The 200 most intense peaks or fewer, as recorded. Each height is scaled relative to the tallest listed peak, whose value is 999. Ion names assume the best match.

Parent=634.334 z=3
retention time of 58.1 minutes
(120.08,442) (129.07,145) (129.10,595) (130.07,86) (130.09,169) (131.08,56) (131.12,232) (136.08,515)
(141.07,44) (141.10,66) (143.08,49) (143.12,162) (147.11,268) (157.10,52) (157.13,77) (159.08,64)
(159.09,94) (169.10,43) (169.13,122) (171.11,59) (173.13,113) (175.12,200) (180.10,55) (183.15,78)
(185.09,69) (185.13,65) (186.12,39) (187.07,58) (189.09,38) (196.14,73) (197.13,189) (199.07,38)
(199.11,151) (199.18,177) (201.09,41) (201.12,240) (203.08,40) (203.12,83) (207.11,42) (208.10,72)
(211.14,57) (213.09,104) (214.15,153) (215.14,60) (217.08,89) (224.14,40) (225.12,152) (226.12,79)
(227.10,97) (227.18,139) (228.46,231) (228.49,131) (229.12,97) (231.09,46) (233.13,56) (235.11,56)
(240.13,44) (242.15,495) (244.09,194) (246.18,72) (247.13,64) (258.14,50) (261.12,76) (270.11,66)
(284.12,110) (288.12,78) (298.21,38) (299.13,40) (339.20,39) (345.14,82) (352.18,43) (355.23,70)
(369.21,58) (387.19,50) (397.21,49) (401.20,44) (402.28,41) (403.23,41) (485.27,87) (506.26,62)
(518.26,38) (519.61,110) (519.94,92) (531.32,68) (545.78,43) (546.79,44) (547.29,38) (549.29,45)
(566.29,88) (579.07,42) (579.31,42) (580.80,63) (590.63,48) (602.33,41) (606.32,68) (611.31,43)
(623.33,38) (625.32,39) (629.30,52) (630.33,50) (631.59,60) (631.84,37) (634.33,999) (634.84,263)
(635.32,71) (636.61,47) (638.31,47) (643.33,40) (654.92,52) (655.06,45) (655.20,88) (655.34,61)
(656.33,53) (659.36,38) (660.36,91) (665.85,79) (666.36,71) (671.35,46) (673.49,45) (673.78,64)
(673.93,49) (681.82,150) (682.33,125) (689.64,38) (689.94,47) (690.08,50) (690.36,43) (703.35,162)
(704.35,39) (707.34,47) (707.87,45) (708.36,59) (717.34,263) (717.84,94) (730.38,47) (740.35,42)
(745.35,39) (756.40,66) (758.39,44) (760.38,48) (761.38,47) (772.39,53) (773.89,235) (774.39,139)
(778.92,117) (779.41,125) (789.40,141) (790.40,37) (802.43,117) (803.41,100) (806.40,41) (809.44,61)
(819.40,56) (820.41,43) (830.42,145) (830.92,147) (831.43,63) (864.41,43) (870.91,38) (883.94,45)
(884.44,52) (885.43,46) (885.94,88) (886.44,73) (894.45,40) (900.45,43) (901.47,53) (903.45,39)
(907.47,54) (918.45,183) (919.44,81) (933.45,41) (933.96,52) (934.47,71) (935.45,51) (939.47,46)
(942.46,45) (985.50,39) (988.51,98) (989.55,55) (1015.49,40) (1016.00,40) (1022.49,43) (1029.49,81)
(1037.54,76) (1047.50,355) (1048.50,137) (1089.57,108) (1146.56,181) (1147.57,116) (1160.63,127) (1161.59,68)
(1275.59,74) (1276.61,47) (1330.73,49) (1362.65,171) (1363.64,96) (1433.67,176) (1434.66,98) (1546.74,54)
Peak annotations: y1+ +K (147.11) | y2+ +V (246.18) | y3+ +R (402.28) | y4+ +E (531.32) | y5+ +E (660.36) | y6+ +E (789.40) | y7+ +E (918.45) | y8+ +E (1047.50) | y9+ +V (1146.56) | y10+ +E (1275.59) | y10++ (638.31) | y11+ +S (1362.65) | y11++ (681.82) | y12+ +A (1433.67) | y12++ (717.34) | y13+ +L (1546.74) | y13++ (773.89) | y14++ +I (830.42) | y15++ +Q (894.45) | b2+ +IQ (242.15) | b3+ +I (355.23) | y1-H2O+ (129.10) | y1-NH3+ (130.09) | y5-NH3+ (643.33) | y6-NH3+ (772.39) | y7-H2O+ (900.45) | y8-H2O+ (1029.49) | y10-H2O++ (629.30) | y15-NH3++ (885.94) | b2-H2O+ (224.14) | b2-NH3+ (225.12) | b14-H2O++ (819.40) | a2+ (214.15) | int. ASE-H2O (270.11) | int. ASE (288.12) | int. ILA (298.21) | int. ASEV (387.19) | int. LASE (401.20) | y12++ iso1 (717.84) | y13++ iso1 (774.39) | y6+ iso1 (790.40) | y14++ iso1 (830.92) | y14++ iso2 (831.43) | y15-NH3++ iso1 (886.44) | y8+ iso1 (1048.50) | y11+ iso1 (1363.64)
Top candidate: IQILASEVEEEEERVK, very strong, 99%
Calculated mass: 1899.9789 Da; Cleavages seen: 15 of 15; Organism: Homo sapiens; Residues whose order the peaks leave open: none

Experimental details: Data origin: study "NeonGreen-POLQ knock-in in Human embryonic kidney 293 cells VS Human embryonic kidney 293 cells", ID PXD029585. The material is from Homo sapiens. Recorded for this sample: strain: HEK-293T; material: nuclear extract; extract: mNeonGreen-Trap immunoprecipitation. The peptides come from proteins digested with trypsin. Mass spectrometer: Orbitrap Exploris 480. Fragmentation method: HCD.